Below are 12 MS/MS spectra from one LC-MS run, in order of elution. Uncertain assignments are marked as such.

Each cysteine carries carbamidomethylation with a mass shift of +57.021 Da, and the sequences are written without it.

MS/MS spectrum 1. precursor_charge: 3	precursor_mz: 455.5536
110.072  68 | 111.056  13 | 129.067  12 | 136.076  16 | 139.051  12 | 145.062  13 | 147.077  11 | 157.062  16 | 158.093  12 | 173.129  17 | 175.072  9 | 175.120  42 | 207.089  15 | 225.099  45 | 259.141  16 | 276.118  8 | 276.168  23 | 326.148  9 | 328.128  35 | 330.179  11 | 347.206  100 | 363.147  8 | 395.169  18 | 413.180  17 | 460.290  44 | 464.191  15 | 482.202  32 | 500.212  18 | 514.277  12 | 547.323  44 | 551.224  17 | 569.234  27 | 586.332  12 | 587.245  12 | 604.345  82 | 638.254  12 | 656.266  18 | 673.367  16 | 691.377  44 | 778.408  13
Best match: HSTSSSSSGSLATR
ID confidence: 0.99
Monoisotopic mass: 1363.6328 Da
From protein: GDP-mannose transporter (VRG4, Q5A477)
Residues whose order the peaks leave open: H1-S2
Annotation:
110.072  68 H immonium | 111.056  13 ? | 129.067  12 ? | 136.076  16 ? | 139.051  12 ? | 145.062  13 int(SG) | 147.077  11 int(SS-CO) | 157.062  16 int(SS-H2O) | 158.093  12 y1-NH3 | 173.129  17 ? | 175.072  9 int(SS) | 175.120  42 y1 | 207.089  15 b2-H2O | 225.099  45 b2 | 259.141  16 y2-NH3 | 276.118  8 int(STS) | 276.168  23 y2 | 326.148  9 b3 | 328.128  35 ? | 330.179  11 y3-NH3 | 347.206  100 y3 | 363.147  8 ? | 395.169  18 b4-H2O | 413.180  17 b4 | 460.290  44 y4 | 464.191  15 ? | 482.202  32 b5-H2O | 500.212  18 b5 | 514.277  12 ? | 547.323  44 y5 | 551.224  17 ? | 569.234  27 b6-H2O | 586.332  12 y6-H2O | 587.245  12 b6 | 604.345  82 y6 | 638.254  12 ? | 656.266  18 b7-H2O | 673.367  16 y7-H2O | 691.377  44 y7 | 778.408  13 y8

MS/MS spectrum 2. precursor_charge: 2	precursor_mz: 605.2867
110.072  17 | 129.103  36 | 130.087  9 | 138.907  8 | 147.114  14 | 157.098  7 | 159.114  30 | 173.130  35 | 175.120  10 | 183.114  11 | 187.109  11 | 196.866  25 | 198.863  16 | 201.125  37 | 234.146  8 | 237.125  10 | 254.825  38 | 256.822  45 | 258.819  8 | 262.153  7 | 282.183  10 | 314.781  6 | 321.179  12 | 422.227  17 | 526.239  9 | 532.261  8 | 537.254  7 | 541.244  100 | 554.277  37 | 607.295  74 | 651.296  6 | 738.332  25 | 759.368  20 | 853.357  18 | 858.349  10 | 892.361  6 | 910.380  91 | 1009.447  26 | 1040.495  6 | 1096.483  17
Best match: LSVGDSNDTSSK
ID confidence: 0.99
Monoisotopic mass: 1208.5521 Da
From protein: Small ribosomal subunit protein bS18m (CAALFM_C104370CA, Q59KY7)
Residues whose order the peaks leave open: none
Annotation:
110.072  17 ? | 129.103  36 y1-H2O | 130.087  9 y1-NH3 | 138.907  8 ? | 147.114  14 y1 | 157.098  7 ? | 159.114  30 ? | 173.130  35 a2 | 175.120  10 ? | 183.114  11 b2-H2O | 187.109  11 ? | 196.866  25 ? | 198.863  16 ? | 201.125  37 b2 | 234.146  8 y2 | 237.125  10 ? | 254.825  38 ? | 256.822  45 ? | 258.819  8 ? | 262.153  7 ? | 282.183  10 b3-H2O | 314.781  6 ? | 321.179  12 y3 | 422.227  17 y4 | 526.239  9 ? | 532.261  8 ? | 537.254  7 y5 | 541.244  100 ? | 554.277  37 ? | 607.295  74 ? | 651.296  6 y6 | 738.332  25 y7 | 759.368  20 ? | 853.357  18 y8 | 858.349  10 ? | 892.361  6 y9-H2O | 910.380  91 y9 | 1009.447  26 y10 | 1040.495  6 ? | 1096.483  17 y11

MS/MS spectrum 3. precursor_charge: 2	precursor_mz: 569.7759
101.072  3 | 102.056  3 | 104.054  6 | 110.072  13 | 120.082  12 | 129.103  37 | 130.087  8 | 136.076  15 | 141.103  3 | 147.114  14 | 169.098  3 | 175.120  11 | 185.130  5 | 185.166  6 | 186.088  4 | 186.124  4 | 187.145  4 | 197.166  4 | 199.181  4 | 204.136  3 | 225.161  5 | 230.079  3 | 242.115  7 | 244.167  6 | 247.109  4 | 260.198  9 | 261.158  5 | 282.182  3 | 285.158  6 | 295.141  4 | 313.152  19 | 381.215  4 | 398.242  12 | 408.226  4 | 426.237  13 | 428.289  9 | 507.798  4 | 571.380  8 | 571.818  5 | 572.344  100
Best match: MSEYAIEAPK
ID confidence: 0.60
Also possible: something else [0.40]
Annotation:
101.072  3 ? | 102.056  3 E immonium | 104.054  6 M immonium | 110.072  13 ? | 120.082  12 ? | 129.103  37 y1-H2O | 130.087  8 y1-NH3 | 136.076  15 Y immonium | 141.103  3 ? | 147.114  14 y1 | 169.098  3 ? | 175.120  11 ? | 185.130  5 ? | 185.166  6 ? | 186.088  4 ? | 186.124  4 ? | 187.145  4 ? | 197.166  4 ? | 199.181  4 ? | 204.136  3 ? | 225.161  5 ? | 230.079  3 ? | 242.115  7 ? | 244.167  6 y2 | 247.109  4 ? | 260.198  9 ? | 261.158  5 ? | 282.182  3 ? | 285.158  6 ? | 295.141  4 ? | 313.152  19 ? | 381.215  4 ? | 398.242  12 ? | 408.226  4 ? | 426.237  13 y4-H2O | 428.289  9 ? | 507.798  4 ? | 571.380  8 ? | 571.818  5 ? | 572.344  100 ?

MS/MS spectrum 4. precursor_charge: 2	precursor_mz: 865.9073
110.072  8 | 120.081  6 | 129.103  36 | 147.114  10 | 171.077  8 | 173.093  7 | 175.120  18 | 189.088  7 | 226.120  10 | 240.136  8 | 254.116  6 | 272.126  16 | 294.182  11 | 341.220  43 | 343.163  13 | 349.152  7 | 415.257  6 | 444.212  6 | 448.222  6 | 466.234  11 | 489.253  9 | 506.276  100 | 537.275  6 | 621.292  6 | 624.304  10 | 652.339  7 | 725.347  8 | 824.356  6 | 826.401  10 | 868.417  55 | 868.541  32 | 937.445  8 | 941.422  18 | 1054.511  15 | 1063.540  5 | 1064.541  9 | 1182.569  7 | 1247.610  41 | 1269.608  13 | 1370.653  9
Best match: TSTATSQIDTTSAGDFK
ID confidence: 0.90
Monoisotopic mass: 1729.8006 Da
From protein: DNA-directed RNA polymerase (RPO41, A0A1D8PCA4)
Residues whose order the peaks leave open: T1-S2, T3-A4, G14-D15
Annotation:
110.072  8 ? | 120.081  6 F immonium | 129.103  36 y1-H2O | 147.114  10 y1 | 171.077  8 b2-H2O | 173.093  7 ? | 175.120  18 ? | 189.088  7 b2 | 226.120  10 ? | 240.136  8 ? | 254.116  6 ? | 272.126  16 b3-H2O | 294.182  11 y2 | 341.220  43 ? | 343.163  13 b4-H2O | 349.152  7 ? | 415.257  6 ? | 444.212  6 b5-H2O | 448.222  6 y4-H2O | 466.234  11 y4 | 489.253  9 ? | 506.276  100 ? | 537.275  6 y5 | 621.292  6 ? | 624.304  10 y6 | 652.339  7 ? | 725.347  8 y7 | 824.356  6 ? | 826.401  10 y8 | 868.417  55 ? | 868.541  32 ? | 937.445  8 ? | 941.422  18 y9 | 1054.511  15 y10 | 1063.540  5 ? | 1064.541  9 ? | 1182.569  7 y11 | 1247.610  41 ? | 1269.608  13 y12 | 1370.653  9 y13

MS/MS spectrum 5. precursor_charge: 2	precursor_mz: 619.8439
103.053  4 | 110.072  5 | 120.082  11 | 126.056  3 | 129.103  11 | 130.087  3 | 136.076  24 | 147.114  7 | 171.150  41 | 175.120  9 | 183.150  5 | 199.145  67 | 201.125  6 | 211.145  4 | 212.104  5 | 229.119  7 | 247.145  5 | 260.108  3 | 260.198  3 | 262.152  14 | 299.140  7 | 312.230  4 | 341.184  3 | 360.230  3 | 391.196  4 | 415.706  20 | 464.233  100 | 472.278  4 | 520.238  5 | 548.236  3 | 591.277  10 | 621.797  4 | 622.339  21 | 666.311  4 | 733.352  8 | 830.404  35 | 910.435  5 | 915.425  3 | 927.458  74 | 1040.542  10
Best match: VVIPPNVEESR
ID confidence: 0.99
Monoisotopic mass: 1237.6667 Da
From protein: MICOS complex subunit MIC19 (CAALFM_C100450CA, A0A1D8PC73)
Residues whose order the peaks leave open: N6-V7
Annotation:
103.053  4 ? | 110.072  5 ? | 120.082  11 ? | 126.056  3 ? | 129.103  11 ? | 130.087  3 ? | 136.076  24 ? | 147.114  7 ? | 171.150  41 a2 | 175.120  9 y1 | 183.150  5 int(IP-CO) | 199.145  67 b2 | 201.125  6 int(VE-CO) | 211.145  4 int(IP) | 212.104  5 int(PN) | 229.119  7 int(VE) | 247.145  5 ? | 260.108  3 ? | 260.198  3 ? | 262.152  14 y2 | 299.140  7 ? | 312.230  4 b3 | 341.184  3 ? | 360.230  3 ? | 391.196  4 y3 | 415.706  20 y7++ | 464.233  100 y8++ | 472.278  4 ? | 520.238  5 y4 | 548.236  3 ? | 591.277  10 ? | 621.797  4 ? | 622.339  21 ? | 666.311  4 int(PPNVEE) | 733.352  8 y6 | 830.404  35 y7 | 910.435  5 y8-NH3 | 915.425  3 ? | 927.458  74 y8 | 1040.542  10 y9

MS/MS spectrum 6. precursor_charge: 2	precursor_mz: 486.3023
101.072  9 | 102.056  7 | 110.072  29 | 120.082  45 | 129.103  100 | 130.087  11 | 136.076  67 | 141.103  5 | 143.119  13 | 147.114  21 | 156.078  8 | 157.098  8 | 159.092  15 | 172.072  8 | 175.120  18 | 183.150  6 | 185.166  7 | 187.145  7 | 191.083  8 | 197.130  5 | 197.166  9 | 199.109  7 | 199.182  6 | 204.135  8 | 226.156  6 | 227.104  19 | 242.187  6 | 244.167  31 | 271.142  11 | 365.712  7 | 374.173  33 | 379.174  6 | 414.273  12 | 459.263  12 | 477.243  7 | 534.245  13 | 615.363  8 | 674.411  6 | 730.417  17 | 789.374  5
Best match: KLPEFIPK
ID confidence: 0.90
Monoisotopic mass: 970.5852 Da
From protein: DUF4112 domain-containing protein (CAALFM_C103150CA, A0A1D8PCZ2)
Residues whose order the peaks leave open: K1-L2, P3-I6
Annotation:
101.072  9 ? | 102.056  7 E immonium | 110.072  29 ? | 120.082  45 F immonium | 129.103  100 y1-H2O | 130.087  11 y1-NH3 | 136.076  67 ? | 141.103  5 ? | 143.119  13 ? | 147.114  21 y1 | 156.078  8 ? | 157.098  8 ? | 159.092  15 ? | 172.072  8 ? | 175.120  18 ? | 183.150  6 ? | 185.166  7 ? | 187.145  7 ? | 191.083  8 ? | 197.130  5 ? | 197.166  9 ? | 199.109  7 ? | 199.182  6 ? | 204.135  8 ? | 226.156  6 y2-H2O | 227.104  19 ? | 242.187  6 b2 | 244.167  31 y2 | 271.142  11 ? | 365.712  7 y6++ | 374.173  33 int(PEF) | 379.174  6 ? | 414.273  12 ? | 459.263  12 ? | 477.243  7 ? | 534.245  13 ? | 615.363  8 ? | 674.411  6 ? | 730.417  17 y6 | 789.374  5 ?

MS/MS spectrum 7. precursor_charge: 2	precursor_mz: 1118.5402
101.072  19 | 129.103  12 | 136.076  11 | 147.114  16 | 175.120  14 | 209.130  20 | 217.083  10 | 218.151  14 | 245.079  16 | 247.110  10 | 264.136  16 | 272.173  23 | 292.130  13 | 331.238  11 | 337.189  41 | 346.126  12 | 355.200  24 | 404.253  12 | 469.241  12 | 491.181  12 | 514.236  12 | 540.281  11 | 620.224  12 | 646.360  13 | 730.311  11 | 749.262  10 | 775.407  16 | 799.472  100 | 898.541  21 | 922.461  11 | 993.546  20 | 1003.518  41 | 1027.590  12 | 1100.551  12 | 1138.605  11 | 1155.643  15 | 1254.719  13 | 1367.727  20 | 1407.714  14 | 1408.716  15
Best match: QYTDEESEVQEVPASNVALK
ID confidence: 0.90
Monoisotopic mass: 2235.0543 Da
From protein: Multiple drug resistance-associated protein-like transporter 1 (MLT1, Q5A762)
Residues whose order the peaks leave open: Q1-Y2, D4-E8, P13-V17, A18-L19
Annotation:
101.072  19 a1 | 129.103  12 y1-H2O | 136.076  11 Y immonium | 147.114  16 y1 | 175.120  14 ? | 209.130  20 ? | 217.083  10 int(TD) | 218.151  14 ? | 245.079  16 int(DE) | 247.110  10 ? | 264.136  16 a2 | 272.173  23 ? | 292.130  13 b2 | 331.238  11 y3 | 337.189  41 ? | 346.126  12 int(TDE) | 355.200  24 int(VPAS) | 404.253  12 ? | 469.241  12 int(PASNV) | 491.181  12 b4-NH3 | 514.236  12 ? | 540.281  11 int(PASNVA) | 620.224  12 b5-NH3 | 646.360  13 ? | 730.311  11 ? | 749.262  10 b6-NH3 | 775.407  16 ? | 799.472  100 y8 | 898.541  21 y9 | 922.461  11 y17++ | 993.546  20 ? | 1003.518  41 ? | 1027.590  12 y10 | 1100.551  12 ? | 1138.605  11 y11-NH3 | 1155.643  15 y11 | 1254.719  13 y12 | 1367.727  20 ? | 1407.714  14 ? | 1408.716  15 ?

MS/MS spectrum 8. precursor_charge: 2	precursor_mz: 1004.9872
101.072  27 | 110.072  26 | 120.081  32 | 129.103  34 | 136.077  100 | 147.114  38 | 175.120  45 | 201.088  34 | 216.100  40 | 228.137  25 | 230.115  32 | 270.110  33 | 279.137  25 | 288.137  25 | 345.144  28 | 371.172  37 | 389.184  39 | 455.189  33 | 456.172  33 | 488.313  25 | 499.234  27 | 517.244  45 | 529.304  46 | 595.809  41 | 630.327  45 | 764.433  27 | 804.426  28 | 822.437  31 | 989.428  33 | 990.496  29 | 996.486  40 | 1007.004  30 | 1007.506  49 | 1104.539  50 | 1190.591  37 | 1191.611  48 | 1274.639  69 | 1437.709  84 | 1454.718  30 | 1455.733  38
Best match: QESQVYGLNGESINSIDR
ID confidence: 0.90
Monoisotopic mass: 2007.9498 Da
From protein: Kynurenine 3-monooxygenase (BNA4, Q5A7M3)
Residues whose order the peaks leave open: Q1-S3, Q4-V5, G7-L8, G10-E11, S12-D17
Annotation:
101.072  27 a1 | 110.072  26 ? | 120.081  32 ? | 129.103  34 ? | 136.077  100 Y immonium | 147.114  38 ? | 175.120  45 y1 | 201.088  34 ? | 216.100  40 ? | 228.137  25 ? | 230.115  32 a2 | 270.110  33 ? | 279.137  25 ? | 288.137  25 ? | 345.144  28 b3 | 371.172  37 ? | 389.184  39 ? | 455.189  33 b4-H2O | 456.172  33 b4-NH3 | 488.313  25 ? | 499.234  27 ? | 517.244  45 ? | 529.304  46 ? | 595.809  41 ? | 630.327  45 ? | 764.433  27 ? | 804.426  28 y7 | 822.437  31 ? | 989.428  33 ? | 990.496  29 y9 | 996.486  40 precursor-NH3++ | 1007.004  30 ? | 1007.506  49 ? | 1104.539  50 y10 | 1190.591  37 ? | 1191.611  48 ? | 1274.639  69 y12 | 1437.709  84 y13 | 1454.718  30 ? | 1455.733  38 ?

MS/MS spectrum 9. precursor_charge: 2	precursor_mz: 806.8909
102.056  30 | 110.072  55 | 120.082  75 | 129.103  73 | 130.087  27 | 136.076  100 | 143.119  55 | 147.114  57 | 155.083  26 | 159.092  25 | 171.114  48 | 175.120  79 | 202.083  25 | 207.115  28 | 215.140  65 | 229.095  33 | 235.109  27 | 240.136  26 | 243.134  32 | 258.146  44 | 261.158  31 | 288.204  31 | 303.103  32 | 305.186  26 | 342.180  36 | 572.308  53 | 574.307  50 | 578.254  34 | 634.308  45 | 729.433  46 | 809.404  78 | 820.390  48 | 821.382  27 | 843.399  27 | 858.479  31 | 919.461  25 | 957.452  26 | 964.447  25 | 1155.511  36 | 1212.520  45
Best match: [Acetyl]-MEIDSHEGPSVTIR
ID confidence: 0.90
Monoisotopic mass: 1611.7563 Da
From protein: DNA-directed RNA polymerase II subunit RPB3 (CAALFM_C405630WA, Q5A462)
Residues whose order the peaks leave open: M1-E2, I3-H6, G8-T12
Annotation:
102.056  30 E immonium | 110.072  55 H immonium | 120.082  75 ? | 129.103  73 ? | 130.087  27 ? | 136.076  100 ? | 143.119  55 ? | 147.114  57 ? | 155.083  26 ? | 159.092  25 ? | 171.114  48 ? | 175.120  79 y1 | 202.083  25 ? | 207.115  28 ? | 215.140  65 ? | 229.095  33 ? | 235.109  27 ? | 240.136  26 ? | 243.134  32 ? | 258.146  44 ? | 261.158  31 ? | 288.204  31 y2 | 303.103  32 b2 | 305.186  26 ? | 342.180  36 ? | 572.308  53 ? | 574.307  50 ? | 578.254  34 ? | 634.308  45 ? | 729.433  46 y7 | 809.404  78 ? | 820.390  48 ? | 821.382  27 ? | 843.399  27 ? | 858.479  31 y8 | 919.461  25 ? | 957.452  26 ? | 964.447  25 ? | 1155.511  36 ? | 1212.520  45 ?

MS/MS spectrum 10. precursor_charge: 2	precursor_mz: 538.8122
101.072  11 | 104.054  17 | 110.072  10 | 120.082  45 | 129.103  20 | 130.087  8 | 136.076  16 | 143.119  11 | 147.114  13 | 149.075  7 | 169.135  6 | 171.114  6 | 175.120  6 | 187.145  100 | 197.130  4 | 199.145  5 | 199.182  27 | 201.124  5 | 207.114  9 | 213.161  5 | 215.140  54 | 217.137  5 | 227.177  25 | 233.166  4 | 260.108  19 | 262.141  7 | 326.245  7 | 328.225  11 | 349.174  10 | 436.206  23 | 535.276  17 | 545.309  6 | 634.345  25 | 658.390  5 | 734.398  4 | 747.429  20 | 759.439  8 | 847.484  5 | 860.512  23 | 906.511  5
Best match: VAFTIEQIR
ID confidence: 0.99
Monoisotopic mass: 1075.6026 Da
From protein: Elongation factor 2 (EFT2, Q5A0M4)
Residues whose order the peaks leave open: V1-A2, E6-I8
Annotation:
101.072  11 Q immonium | 104.054  17 ? | 110.072  10 ? | 120.082  45 F immonium | 129.103  20 ? | 130.087  8 ? | 136.076  16 ? | 143.119  11 a2 | 147.114  13 ? | 149.075  7 ? | 169.135  6 ? | 171.114  6 b2 | 175.120  6 y1 | 187.145  100 ? | 197.130  4 ? | 199.145  5 ? | 199.182  27 ? | 201.124  5 ? | 207.114  9 ? | 213.161  5 ? | 215.140  54 ? | 217.137  5 ? | 227.177  25 ? | 233.166  4 ? | 260.108  19 ? | 262.141  7 ? | 326.245  7 ? | 328.225  11 ? | 349.174  10 ? | 436.206  23 ? | 535.276  17 ? | 545.309  6 y4 | 634.345  25 ? | 658.390  5 y5 | 734.398  4 ? | 747.429  20 ? | 759.439  8 y6 | 847.484  5 ? | 860.512  23 ? | 906.511  5 y7

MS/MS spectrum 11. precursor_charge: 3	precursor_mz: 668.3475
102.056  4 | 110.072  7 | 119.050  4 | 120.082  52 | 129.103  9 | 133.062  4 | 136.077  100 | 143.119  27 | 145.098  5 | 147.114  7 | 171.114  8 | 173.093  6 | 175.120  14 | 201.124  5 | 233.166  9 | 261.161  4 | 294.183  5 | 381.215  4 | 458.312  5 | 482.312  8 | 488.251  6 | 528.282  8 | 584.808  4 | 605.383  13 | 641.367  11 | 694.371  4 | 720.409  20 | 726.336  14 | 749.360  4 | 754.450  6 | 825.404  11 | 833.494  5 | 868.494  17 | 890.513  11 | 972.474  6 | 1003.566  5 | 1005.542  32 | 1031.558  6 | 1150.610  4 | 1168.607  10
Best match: IREEILNYFVTDESFK
ID confidence: 0.99
Monoisotopic mass: 2002.0048 Da
From protein: Lanosterol 14-alpha demethylase (ERG11, P10613)
Residues whose order the peaks leave open: I1-E4, T11-E13
Annotation:
102.056  4 E immonium | 110.072  7 ? | 119.050  4 ? | 120.082  52 F immonium | 129.103  9 y1-H2O | 133.062  4 ? | 136.077  100 Y immonium | 143.119  27 ? | 145.098  5 ? | 147.114  7 y1 | 171.114  8 ? | 173.093  6 ? | 175.120  14 ? | 201.124  5 int(VT) | 233.166  9 ? | 261.161  4 ? | 294.183  5 y2 | 381.215  4 y3 | 458.312  5 ? | 482.312  8 ? | 488.251  6 ? | 528.282  8 b4 | 584.808  4 ? | 605.383  13 ? | 641.367  11 b5 | 694.371  4 ? | 720.409  20 ? | 726.336  14 y6 | 749.360  4 ? | 754.450  6 b6 | 825.404  11 y7 | 833.494  5 ? | 868.494  17 b7 | 890.513  11 ? | 972.474  6 y8 | 1003.566  5 a8 | 1005.542  32 ? | 1031.558  6 b8 | 1150.610  4 ? | 1168.607  10 ?

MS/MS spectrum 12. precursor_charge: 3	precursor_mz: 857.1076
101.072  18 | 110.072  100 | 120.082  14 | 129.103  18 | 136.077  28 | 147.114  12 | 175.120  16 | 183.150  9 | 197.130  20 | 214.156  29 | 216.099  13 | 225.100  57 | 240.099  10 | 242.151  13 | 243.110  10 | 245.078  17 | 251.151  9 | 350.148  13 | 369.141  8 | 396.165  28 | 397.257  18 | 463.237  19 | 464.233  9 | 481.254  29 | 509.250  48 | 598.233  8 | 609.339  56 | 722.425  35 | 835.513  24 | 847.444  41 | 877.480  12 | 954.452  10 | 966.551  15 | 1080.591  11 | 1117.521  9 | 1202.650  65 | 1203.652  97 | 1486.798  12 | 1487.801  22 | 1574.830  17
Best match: QLDEELKDYLNQNMILPDHLK
ID confidence: 0.90
Monoisotopic mass: 2568.2894 Da
From protein: Mitochondrial 37S ribosomal protein MRP4 (CAALFM_C603730CA, A0A1D8PQ89)
Residues whose order the peaks leave open: Q1-L2, D3-Q12, P17-D18, H19-L20
Annotation:
101.072  18 a1 | 110.072  100 H immonium | 120.082  14 ? | 129.103  18 y1-H2O | 136.077  28 Y immonium | 147.114  12 y1 | 175.120  16 ? | 183.150  9 ? | 197.130  20 ? | 214.156  29 a2 | 216.099  13 ? | 225.100  57 ? | 240.099  10 ? | 242.151  13 b2 | 243.110  10 ? | 245.078  17 ? | 251.151  9 ? | 350.148  13 int(PDH) | 369.141  8 ? | 396.165  28 ? | 397.257  18 y3 | 463.237  19 ? | 464.233  9 ? | 481.254  29 ? | 509.250  48 ? | 598.233  8 b5-NH3 | 609.339  56 y5 | 722.425  35 y6 | 835.513  24 y7 | 847.444  41 ? | 877.480  12 ? | 954.452  10 b8-NH3 | 966.551  15 y8 | 1080.591  11 y9 | 1117.521  9 b9-NH3 | 1202.650  65 ? | 1203.652  97 ? | 1486.798  12 ? | 1487.801  22 ? | 1574.830  17 ?
Probable second peptide in the scan: HSGNIPLDEIFEIAR [z=2] - y1 175.120 | b2 225.100 | b4 396.165 | b5 509.250 | y7 877.480 | y10 1202.650 | y13 1486.798

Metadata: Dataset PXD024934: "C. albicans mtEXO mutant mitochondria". Organism: Candida albicans. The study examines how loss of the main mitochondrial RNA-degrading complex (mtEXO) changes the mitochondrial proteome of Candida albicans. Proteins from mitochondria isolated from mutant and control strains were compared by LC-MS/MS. The protein sample was treated with trypsin for digestion. For these measurements the instrument was LTQ Orbitrap Elite and fragmentation was done by HCD.